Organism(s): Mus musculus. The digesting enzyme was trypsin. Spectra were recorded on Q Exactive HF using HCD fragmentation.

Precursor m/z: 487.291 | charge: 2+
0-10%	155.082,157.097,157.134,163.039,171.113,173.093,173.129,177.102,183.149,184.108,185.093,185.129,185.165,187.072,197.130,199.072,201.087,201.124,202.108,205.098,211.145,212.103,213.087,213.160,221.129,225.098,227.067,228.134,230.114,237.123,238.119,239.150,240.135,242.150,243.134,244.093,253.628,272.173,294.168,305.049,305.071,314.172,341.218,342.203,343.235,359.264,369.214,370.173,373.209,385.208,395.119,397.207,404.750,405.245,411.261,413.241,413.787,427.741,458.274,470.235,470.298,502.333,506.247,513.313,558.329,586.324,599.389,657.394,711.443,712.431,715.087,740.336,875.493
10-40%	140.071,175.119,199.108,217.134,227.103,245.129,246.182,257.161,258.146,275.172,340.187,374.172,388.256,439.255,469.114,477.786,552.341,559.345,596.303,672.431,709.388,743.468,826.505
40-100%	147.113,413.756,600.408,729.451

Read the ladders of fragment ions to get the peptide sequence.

Precursor (2+) at m/z 487.291: neutral mass 972.567 Da.

The y series is read from the C-terminus and starts from water plus a proton (19.018):
y1 147.113: +128.095 = K
y2 275.172: +128.059 = Q
y3 388.256: +113.084 = L/I
y5 600.408: +212.152 = maybe L/I + V; order not shown
y6 729.451: +129.043 = E
y7 826.505: +97.054 = P
Step from the last y ion to MH+: 147.07 = F

In the b series, reading runs from the N-terminus and begins at a proton (1.007):
b2 245.129: +244.122 = maybe F + P, or L/I + M; order not shown
b3 374.172: +129.043 = E
b5 586.324: +212.152 = maybe L/I + V; order not shown
Delta (MH+ - H2O - last b): 369.24 = a gap, not read here

Sequence with mass gaps: FPE<212.152>LQK. Mass does not tell L from I, so L stands for either.

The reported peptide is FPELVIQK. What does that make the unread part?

212.152: LV, 212.152 by calculation
The peptide's calculated mass is 972.564 Da.

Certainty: secure, 99%
Assignments:
147.113 y(1)
275.172 y(2)
388.256 y(3)
600.408 y(5)
729.451 y(6)
826.505 y(7)
413.756 y(7)²⁺
245.129 b(2)
374.172 b(3)
586.324 b(5)
257.161 y(2)-H2O
258.146 y(2)-NH3
470.298 y(4)-NH3
711.443 y(6)-H2O
712.431 y(6)-NH3
404.750 y(7)-H2O²⁺
405.245 y(7)-NH3²⁺
217.134 a(2)
558.329 a(5)
340.187 int. PEL
341.218 int. VIQ
342.203 int. ELV
439.255 int. PELV
552.341 int. PELVI